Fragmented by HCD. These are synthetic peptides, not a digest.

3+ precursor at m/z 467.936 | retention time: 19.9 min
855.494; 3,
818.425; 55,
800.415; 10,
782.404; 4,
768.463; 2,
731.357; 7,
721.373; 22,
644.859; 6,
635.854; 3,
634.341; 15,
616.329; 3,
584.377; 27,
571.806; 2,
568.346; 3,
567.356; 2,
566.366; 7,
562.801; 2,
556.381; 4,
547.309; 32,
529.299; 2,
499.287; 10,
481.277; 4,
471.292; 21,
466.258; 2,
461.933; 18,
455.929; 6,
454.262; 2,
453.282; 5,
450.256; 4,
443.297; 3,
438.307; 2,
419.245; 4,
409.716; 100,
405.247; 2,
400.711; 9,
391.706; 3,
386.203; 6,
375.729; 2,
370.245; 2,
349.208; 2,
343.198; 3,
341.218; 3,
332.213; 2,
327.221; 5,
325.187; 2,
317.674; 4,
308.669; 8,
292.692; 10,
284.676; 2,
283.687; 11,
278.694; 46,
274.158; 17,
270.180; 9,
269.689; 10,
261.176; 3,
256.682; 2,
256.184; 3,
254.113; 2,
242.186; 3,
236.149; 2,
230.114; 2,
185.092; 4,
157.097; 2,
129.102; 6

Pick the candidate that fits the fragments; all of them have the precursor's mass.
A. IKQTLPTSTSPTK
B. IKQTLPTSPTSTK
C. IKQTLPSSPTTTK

IKQTLPSSPTTTK, choice C. b and y ions that find a matching peak: 13 for A, 12 for B and 20 for C.

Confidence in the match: 0.99
Matched peaks:
129.102,y1-H2O+
157.097,int. PS-CO
185.092,int. PS
230.114,int. QT
236.149,b4++
242.186,b2+
274.158,y5++
283.687,b5-H2O++
292.692,b5++
308.669,y6-H2O++
317.674,y6++
325.187,int. QTL-H2O
332.213,b6-H2O++
341.218,b6++
343.198,int. QTL
349.208,y3+
370.245,b3+
375.729,b7-H2O++
400.711,y8-H2O++
409.716,y8++
419.245,b8-H2O++
443.297,a4+
450.256,y4+
453.282,b4-H2O+
454.262,b4-NH3+
461.933,precursor-H2O+++
466.258,y9++
471.292,b4+
529.299,y5-H2O+
547.309,y5+
556.381,a5+
566.366,b5-H2O+
567.356,b5-NH3+
571.806,y11-H2O++
584.377,b5+
616.329,y6-H2O+
634.341,y6+
635.854,y12-H2O++
644.859,y12++
721.373,y7+
768.463,b7+
800.415,y8-H2O+
818.425,y8+
855.494,b8+